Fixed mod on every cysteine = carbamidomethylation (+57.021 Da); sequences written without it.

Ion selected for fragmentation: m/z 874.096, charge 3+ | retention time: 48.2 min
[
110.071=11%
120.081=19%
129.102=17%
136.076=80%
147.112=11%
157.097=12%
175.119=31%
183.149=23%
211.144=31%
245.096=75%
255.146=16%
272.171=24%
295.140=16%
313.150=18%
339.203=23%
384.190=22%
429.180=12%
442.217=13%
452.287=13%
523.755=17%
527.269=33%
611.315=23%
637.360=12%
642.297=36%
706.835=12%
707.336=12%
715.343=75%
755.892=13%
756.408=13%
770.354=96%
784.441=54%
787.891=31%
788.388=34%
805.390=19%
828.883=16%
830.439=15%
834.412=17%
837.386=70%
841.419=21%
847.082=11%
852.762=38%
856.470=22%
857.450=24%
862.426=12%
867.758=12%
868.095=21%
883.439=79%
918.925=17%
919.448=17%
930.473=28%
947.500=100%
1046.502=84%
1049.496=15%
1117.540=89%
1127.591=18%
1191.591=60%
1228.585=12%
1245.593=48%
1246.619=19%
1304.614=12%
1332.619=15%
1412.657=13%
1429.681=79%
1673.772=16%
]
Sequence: LPLQANFYPM[Oxidation]PSQAYIQDSQHR (confidence 98%)
PTMs: oxidation on M10; Theoretical neutral mass: 2619.2540 Da; Share of listed intensity explained: 79%; Backbone bonds with an ion: 15 of 21; Measured neutral mass: 2619.266 Da; Residues whose order the peaks leave open: L1-P2, L3-Q4, A5-N6, P9-M10, S19-H21
Assigned peaks: H immonium = 110.071, F immonium = 120.081, Y immonium = 136.076, y1 = 175.119, a2 = 183.149, b2 = 211.144, int PM[Oxidation] = 245.096, int PSQ-H2O = 295.140, int PSQ = 313.150, int PLQ = 339.203, int PSQA = 384.190, int PM[Oxidation]PS = 429.180, b4 = 452.287, y8++ = 523.755, y4 = 527.269, b6 = 637.360, y5 = 642.297, y12-NH3++ = 706.835, y12-NH3++ iso1 = 707.336, y12++ = 715.343, y6 = 770.354, b7 = 784.441, y14-CH4SO++ = 805.390, y14-NH3++ = 828.883, y14++ = 837.386, parent-CH4SO+++ = 852.762, parent-H2O+++ = 868.095, y7 = 883.439, y15++ = 918.925, b8-NH3 = 930.473, b8 = 947.500, y8 = 1046.502, y9 = 1117.540, b10-CH4SO = 1127.591, b10 = 1191.591, y10 = 1245.593, y11 = 1332.619, y12-NH3 = 1412.657, y12 = 1429.681, y14 = 1673.772

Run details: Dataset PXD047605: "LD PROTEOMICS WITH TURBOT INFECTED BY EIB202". Sample species: Scophthalmus maximus. Protease used: trypsin. Instrument = Q Exactive HF; fragmentation = HCD.